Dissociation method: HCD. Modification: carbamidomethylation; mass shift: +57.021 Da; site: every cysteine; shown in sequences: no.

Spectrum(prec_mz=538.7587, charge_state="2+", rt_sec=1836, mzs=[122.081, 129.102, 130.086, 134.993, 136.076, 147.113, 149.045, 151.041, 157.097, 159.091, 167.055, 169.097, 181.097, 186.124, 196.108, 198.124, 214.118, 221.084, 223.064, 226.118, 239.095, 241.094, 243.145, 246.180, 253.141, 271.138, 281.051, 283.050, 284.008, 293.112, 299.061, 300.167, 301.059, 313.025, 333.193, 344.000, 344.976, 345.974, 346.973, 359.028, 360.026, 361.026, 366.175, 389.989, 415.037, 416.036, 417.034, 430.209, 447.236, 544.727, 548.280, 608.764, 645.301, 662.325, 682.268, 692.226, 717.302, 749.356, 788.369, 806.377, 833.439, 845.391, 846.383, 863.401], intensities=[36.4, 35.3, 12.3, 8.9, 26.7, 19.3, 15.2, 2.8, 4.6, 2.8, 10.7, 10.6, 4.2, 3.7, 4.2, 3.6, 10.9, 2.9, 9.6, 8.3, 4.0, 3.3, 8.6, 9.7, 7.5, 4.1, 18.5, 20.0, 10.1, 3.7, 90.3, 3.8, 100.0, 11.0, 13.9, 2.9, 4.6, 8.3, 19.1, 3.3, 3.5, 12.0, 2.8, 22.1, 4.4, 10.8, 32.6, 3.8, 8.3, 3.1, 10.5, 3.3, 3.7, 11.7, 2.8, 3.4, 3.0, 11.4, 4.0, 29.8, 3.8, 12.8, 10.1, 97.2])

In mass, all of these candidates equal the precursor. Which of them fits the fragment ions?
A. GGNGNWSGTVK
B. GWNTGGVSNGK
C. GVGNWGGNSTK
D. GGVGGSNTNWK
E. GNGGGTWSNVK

Option D, GGVGGSNTNWK. b and y ions with a match: 2 for A, 1 for B, 5 for C, 10 for D and 3 for E.

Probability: 99%
Interpreted peaks: {"129.102": "y1-H2O", "130.086": "y1-NH3", "147.113": "y1", "159.091": "immonium W", "186.124": "a3", "196.108": "b3-H2O", "214.118": "b3", "243.145": "a4", "271.138": "b4", "333.193": "y2", "366.175": "y6-H2O++", "430.209": "y3-NH3", "447.236": "y3", "548.280": "y4", "645.301": "y5-NH3", "662.325": "y5", "749.356": "y6", "788.369": "y7-H2O", "806.377": "y7", "845.391": "y8-H2O", "863.401": "y8"}